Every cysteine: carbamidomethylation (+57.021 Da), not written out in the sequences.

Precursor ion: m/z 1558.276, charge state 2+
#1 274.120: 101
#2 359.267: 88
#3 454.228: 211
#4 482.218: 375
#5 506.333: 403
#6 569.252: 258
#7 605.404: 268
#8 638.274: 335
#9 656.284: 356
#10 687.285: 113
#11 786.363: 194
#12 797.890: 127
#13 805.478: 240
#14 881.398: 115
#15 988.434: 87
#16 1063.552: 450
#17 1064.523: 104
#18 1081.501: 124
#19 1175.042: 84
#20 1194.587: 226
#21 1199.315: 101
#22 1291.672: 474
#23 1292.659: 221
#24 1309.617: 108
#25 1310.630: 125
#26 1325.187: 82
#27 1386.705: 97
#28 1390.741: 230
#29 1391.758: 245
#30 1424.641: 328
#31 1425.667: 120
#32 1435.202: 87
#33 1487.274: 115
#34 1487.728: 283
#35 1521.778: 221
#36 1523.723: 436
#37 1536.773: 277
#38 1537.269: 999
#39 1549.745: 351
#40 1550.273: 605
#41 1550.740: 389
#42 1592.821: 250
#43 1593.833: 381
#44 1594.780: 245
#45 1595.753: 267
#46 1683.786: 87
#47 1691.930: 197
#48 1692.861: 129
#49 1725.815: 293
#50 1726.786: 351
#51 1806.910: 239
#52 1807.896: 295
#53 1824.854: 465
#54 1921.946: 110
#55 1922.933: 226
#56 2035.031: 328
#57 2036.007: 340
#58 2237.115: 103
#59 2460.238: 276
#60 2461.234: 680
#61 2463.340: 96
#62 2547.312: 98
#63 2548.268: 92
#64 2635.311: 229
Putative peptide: [Carbamyl]-VMAHSSPQSILDDVAMVLDEEAEVFIVK (0.99)
Mods: carbamylation on the N-terminus
Calculated mass: 3114.5253 Da
Observed mass: 3114.537 Da
Order not fixed by the main ion series: V1-M2, A3-H4, P7-Q8, S9-I10, L18-D19, A22-E23, I26-K28
Explained peaks: y22 isotope 2461.234, y11 1291.672, b17 1824.854, y9 1063.552, b14 1523.723, y4 506.333, y14 isotope 1593.833, b4 482.218, b6 656.284, precursor-NH3++ 1549.745, b6-H2O 638.274, b13 1424.641, y18 2035.031, b16 1725.815, y22 2460.238, y5 605.404, b5 569.252, y14 1592.821, b15 1594.780, y7 805.478, y16 1806.910, y12 1390.741, b11 1194.587, y17 isotope 1922.933, y13 1521.778, b15++ 797.890, b12 isotope 1310.630, b10 1081.501, b8 881.398, y17 1921.946, b12 1309.617, b2 274.120, y23 2547.312, y3 359.267

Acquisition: The sample material stems from Homo sapiens. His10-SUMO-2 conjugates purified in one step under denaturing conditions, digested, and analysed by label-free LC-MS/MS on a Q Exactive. The proteins had been digested by trypsin. The spectra were recorded with HCD fragmentation.